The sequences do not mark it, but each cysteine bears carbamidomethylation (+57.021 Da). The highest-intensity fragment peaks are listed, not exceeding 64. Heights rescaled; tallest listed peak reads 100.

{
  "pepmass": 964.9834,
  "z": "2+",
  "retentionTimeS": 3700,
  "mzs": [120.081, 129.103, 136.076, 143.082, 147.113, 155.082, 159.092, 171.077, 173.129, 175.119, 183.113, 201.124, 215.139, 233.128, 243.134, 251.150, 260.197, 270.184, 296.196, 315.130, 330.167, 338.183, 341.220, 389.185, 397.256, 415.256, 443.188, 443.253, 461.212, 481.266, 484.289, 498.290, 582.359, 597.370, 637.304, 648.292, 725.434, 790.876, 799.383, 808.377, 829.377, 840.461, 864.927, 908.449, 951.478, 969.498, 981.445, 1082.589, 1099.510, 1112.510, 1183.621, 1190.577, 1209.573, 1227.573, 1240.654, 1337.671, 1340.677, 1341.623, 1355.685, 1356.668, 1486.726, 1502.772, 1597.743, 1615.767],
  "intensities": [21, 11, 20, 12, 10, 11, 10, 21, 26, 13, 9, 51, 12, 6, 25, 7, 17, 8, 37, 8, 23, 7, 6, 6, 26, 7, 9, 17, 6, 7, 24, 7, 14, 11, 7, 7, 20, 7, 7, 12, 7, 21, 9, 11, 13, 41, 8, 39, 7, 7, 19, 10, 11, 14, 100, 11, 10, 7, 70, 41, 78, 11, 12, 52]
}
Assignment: ISIEMN[Deamidated]GTLEDQLSHLK
Estimated confidence: 99%
Formula: C82H137N21O30S
Matched intensity: 72%
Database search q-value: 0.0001
Protein: Alpha-actinin-4 (ACTN4, O43707)
Protein positions: 675-691
Residues the ladder does not order: none
Fragment assignments: 147.113 = y1, 260.197 = y2, 397.256 = y3, 484.289 = y4, 597.370 = y5, 725.434 = y6, 840.461 = y7, 969.498 = y8, 1082.589 = y9, 1183.621 = y10, 1240.654 = y11, 1355.685 = y12, 1486.726 = y13, 1615.767 = y14, 808.377 = y14(2+), 864.927 = y15(2+), 908.449 = y16(2+), 201.124 = b2, 443.253 = b4, 129.103 = y1-18, 951.478 = y8-18, 1337.671 = y12-18, 1597.743 = y14-18, 799.383 = y14-18(2+), 183.113 = b2-18, 296.196 = b3-18, 829.377 = b8-18, 173.129 = a2, 415.256 = a4, 215.139 = internal TL, 243.134 = internal IE, 251.150 = internal HL, 330.167 = internal SIE, 338.183 = internal LSH

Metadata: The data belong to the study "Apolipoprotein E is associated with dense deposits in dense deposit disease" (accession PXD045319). The sample comes from Homo sapiens. Recorded for this sample: material: laser-microdissected glomeruli (FFPE kidney biopsy). Enzymatic digestion was performed using trypsin.